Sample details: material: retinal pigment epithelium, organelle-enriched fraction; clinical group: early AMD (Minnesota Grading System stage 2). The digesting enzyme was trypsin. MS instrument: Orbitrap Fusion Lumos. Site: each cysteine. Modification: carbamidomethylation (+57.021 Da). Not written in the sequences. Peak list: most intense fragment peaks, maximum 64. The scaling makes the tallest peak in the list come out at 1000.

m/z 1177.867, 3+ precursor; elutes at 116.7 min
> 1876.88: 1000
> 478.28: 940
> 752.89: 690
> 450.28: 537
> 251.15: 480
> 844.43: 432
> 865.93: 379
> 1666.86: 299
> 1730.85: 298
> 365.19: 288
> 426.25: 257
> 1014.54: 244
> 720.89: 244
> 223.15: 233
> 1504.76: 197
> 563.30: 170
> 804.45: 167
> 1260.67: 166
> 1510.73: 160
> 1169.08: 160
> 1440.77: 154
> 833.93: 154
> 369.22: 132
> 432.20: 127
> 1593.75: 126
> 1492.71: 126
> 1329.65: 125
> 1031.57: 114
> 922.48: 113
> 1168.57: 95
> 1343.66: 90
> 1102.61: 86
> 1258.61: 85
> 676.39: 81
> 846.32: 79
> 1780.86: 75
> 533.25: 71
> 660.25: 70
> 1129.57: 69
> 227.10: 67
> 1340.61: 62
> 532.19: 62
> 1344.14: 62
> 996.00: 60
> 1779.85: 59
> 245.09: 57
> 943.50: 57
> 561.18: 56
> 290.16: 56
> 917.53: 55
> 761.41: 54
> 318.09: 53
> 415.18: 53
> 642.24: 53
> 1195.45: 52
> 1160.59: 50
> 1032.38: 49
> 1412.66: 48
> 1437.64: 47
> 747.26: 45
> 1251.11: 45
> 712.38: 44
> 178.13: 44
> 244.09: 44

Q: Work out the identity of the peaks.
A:
369.22 → y3+
426.25 → y4+
563.30 → y5+
676.39 → y6+
804.45 → y7+
917.53 → y8+
1031.57 → y9+
1102.61 → y10+
1260.67 → y12+
1504.76 → y14+
752.89 → y14++
1730.85 → y16+
865.93 → y16++
922.48 → y17++
996.00 → y18++
1169.08 → y21++
532.19 → b5+
660.25 → b6+
846.32 → b7+
1032.38 → b9+
1195.45 → b10+
1014.54 → y9-NH3+
1440.77 → y14-CH4SO+
720.89 → y14-CH4SO++
1666.86 → y16-CH4SO+
833.93 → y16-CH4SO++
642.24 → b6-H2O+
318.09 → internal DSD

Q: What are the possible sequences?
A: VDSDDQWGEYSCVFLPEPM[Oxidation]GTANIQLHGPPR [confident, 99%]
Probable second peptide in the scan: HLGGIPWTYAEDAVPTLTPCR, 2+, precursor 1177.58. Ions: b2+ 251.15, b4+ 365.19, y3+ 432.20, b5+ 478.28, y4+ 533.25, b7+ 761.41, y7+ 844.43, y8+ 943.50, y10+ 1129.57, y11+ 1258.61, y12+ 1329.65, y13+ 1492.71, b14+ 1510.73, y14+ 1593.75, y16+ 1876.88